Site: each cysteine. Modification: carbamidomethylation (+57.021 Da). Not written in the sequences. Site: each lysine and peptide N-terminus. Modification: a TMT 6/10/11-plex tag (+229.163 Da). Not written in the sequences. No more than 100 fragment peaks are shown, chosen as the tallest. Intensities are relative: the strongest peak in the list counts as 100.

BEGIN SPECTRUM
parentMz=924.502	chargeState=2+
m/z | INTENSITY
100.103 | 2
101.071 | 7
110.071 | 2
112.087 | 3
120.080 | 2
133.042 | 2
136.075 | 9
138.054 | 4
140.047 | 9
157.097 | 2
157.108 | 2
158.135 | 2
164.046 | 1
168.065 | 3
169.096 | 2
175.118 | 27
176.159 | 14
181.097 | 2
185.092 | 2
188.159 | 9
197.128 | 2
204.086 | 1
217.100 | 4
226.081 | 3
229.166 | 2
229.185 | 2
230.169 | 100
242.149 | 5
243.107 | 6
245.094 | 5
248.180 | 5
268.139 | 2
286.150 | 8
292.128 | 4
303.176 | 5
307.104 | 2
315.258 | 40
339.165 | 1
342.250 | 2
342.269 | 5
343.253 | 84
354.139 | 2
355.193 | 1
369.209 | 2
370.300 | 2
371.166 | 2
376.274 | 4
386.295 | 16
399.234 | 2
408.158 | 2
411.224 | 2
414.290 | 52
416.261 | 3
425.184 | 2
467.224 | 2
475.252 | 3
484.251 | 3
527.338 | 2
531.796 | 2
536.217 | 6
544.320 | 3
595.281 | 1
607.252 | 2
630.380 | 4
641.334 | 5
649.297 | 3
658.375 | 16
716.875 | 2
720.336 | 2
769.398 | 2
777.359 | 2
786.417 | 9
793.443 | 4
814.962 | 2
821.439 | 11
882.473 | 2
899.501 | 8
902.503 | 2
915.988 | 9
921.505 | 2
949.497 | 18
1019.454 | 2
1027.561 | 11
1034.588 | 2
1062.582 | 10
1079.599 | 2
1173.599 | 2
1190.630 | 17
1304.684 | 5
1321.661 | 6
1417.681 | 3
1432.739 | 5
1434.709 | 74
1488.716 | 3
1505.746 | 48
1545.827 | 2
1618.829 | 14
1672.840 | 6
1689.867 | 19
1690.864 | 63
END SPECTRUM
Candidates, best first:
1) LAPM[+15.9949]YQLQNQIQR | 0.80
2) LAP[+15.9949]MYQLQNQIQR | 0.15
The peaks do not settle the modification site.
Protein match: Uncharacterized protein (NEMVEDRAFT_v1g188642, A7SDW7)
Protein positions: 51-63
Observed mass: 1846.989 Da
Labelled peaks under the best match:
m/z 175.118: y1
m/z 303.176: y2
m/z 416.261: y3
m/z 544.320: y4
m/z 786.417: y6
m/z 899.501: y7
m/z 1027.561: y8
m/z 1434.709: y11
m/z 1505.746: y12
m/z 343.253: b1
m/z 414.290: b2
m/z 658.375: b4
m/z 821.439: b5
m/z 949.497: b6
m/z 1062.582: b7
m/z 1190.630: b8
m/z 1304.684: b9
m/z 1432.739: b10
m/z 1545.827: b11
m/z 157.108: y1-18
m/z 286.150: y2-17
m/z 399.234: y3-17
m/z 641.334: y5-17
m/z 769.398: y6-17
m/z 882.473: y7-17
m/z 1417.681: y11-17
m/z 1488.716: y12-17
m/z 315.258: a1
m/z 386.295: a2
m/z 630.380: a4
m/z 793.443: a5
m/z 921.505: a6
m/z 1034.588: a7
m/z 915.988: p-17^2
m/z 169.096: internal-AP
m/z 217.100: internal-PM[+15.9949]-28
m/z 242.149: internal-QL
m/z 243.107: internal-QN
m/z 245.094: internal-PM[+15.9949]
m/z 292.128: internal-YQ
m/z 371.166: internal-QNQ
m/z 408.158: internal-PM[+15.9949]Y
m/z 484.251: internal-QLQN
m/z 536.217: internal-PM[+15.9949]YQ
m/z 649.297: internal-PM[+15.9949]YQL
m/z 777.359: internal-PM[+15.9949]YQLQ
m/z 101.071: immonium Q
m/z 112.087: immonium R-17
m/z 136.075: immonium Y
m/z 230.169: whole tag

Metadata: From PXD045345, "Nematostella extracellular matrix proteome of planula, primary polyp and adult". Taxon: Nematostella vectensis. Recorded for this sample: material: decellularized mesoglea (extracellular matrix). Enzyme used for proteolysis: trypsin. Spectra were acquired on Q Exactive.